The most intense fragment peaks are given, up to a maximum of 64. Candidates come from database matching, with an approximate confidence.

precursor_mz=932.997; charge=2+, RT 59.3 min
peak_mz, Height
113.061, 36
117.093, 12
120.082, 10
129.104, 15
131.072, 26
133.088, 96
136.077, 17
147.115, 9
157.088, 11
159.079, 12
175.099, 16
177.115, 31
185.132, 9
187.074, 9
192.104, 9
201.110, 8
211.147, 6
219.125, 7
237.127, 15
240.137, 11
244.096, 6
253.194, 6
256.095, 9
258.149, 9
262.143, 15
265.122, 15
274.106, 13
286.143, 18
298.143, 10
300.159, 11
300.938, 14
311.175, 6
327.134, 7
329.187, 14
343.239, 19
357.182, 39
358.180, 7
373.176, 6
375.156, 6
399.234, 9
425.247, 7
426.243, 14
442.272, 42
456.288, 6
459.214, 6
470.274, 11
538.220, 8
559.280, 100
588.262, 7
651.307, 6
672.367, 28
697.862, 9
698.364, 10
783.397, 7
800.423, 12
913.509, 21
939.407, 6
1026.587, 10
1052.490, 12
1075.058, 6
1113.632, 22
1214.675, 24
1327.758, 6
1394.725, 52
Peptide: YTGTDLTSILQLPAEKD
Match probability: 99%
Competing matches: nothing close
Chemical formula: C82H133N19O30
Intensity explained: 40%
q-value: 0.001
Protein match: Osmoprotectant ABC transporter substrate-binding protein (RAK27_17100, A0AAW9JYI0)
Protein positions: 91-107
Observed mass: 1863.979 Da
Order not fixed by the main ion series: Y1-T2, G3-D5, P13-E15, K16-D17
Interpreted peaks: imm Y at 136.077, a2 at 237.127, int. GTD-H2O at 256.095, y2 at 262.143, b2 at 265.122, int. GTD at 274.106, int. PAE at 298.143, int. AEK-H2O at 311.175, int. AEK at 329.187, y3-H2O at 373.176, int. TGTD at 375.156, int. SILQ at 442.272, b5 at 538.220, y5 at 559.280, b6 at 651.307, y6 at 672.367, y7-NH3 at 783.397, y7 at 800.423, y8 at 913.509, y9 at 1026.587, y10 at 1113.632, y11 at 1214.675, y12 at 1327.758

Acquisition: The sample: material: bacterial cells; medium: meat simulation medium; time: exponential growth phase. Digestion: trypsin. MS instrument: Q Exactive HF-X | fragmentation: HCD.